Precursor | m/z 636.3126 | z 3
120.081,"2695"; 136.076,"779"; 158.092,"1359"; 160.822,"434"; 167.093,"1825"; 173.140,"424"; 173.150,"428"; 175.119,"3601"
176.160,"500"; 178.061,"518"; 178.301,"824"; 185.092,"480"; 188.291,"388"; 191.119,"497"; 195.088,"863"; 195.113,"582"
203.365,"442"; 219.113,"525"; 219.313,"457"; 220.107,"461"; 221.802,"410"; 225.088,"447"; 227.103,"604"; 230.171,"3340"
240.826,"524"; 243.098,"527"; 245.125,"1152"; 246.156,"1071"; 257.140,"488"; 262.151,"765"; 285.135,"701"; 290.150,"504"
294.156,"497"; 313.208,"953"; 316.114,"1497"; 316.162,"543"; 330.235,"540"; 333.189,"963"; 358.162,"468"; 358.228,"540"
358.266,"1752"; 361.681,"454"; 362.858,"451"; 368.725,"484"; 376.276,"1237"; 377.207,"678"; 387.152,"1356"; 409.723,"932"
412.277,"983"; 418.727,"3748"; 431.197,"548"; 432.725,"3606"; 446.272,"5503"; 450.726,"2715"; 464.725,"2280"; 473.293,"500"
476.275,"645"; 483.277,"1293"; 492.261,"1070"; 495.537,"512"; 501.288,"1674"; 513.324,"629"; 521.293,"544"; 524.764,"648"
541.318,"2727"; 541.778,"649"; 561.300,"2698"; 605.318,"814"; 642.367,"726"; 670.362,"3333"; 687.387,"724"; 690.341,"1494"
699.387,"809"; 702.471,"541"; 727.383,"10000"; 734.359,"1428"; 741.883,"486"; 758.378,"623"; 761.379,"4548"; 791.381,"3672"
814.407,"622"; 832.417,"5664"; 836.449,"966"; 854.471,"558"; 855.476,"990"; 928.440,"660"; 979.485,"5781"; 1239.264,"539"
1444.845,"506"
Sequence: [TMT6plex]-M[Oxidation]VEEGHFAAEDIASR [99%]
Modified residues: a TMT 6/10/11-plex tag on the N-terminus and oxidation on M1
Organism: Mus musculus
Annotation: [(120.081, "immonium F"), (158.092, "y1-17"), (175.119, "y1"), (230.171, "intact tag"), (245.125, "y2-17"), (262.151, "y2"), (290.150, "internal FAA"), (316.114, "internal EEG"), (316.162, "y3-17"), (333.189, "y3"), (358.162, "internal VEE"), (377.207, "b1"), (387.152, "internal AAED"), (412.277, "b2-64"), (446.272, "y4"), (464.725, "b6^2"), (476.275, "b2"), (541.318, "b3-64"), (561.300, "y5"), (605.318, "b3"), (670.362, "b4-64"), (690.341, "y6"), (727.383, "b5-64"), (734.359, "b4"), (761.379, "y7"), (791.381, "b5"), (814.407, "y8-18"), (832.417, "y8"), (928.440, "b6"), (979.485, "y9")]

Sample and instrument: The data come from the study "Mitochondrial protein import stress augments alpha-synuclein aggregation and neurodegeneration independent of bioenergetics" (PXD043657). Sample origin: Mus musculus. Recorded for this sample: material: spinal cord, Triton X-100 insoluble fraction; extract: 0.5% Triton X-100 insoluble fraction. For digestion, trypsin was used. The instrument used was Orbitrap Fusion Lumos.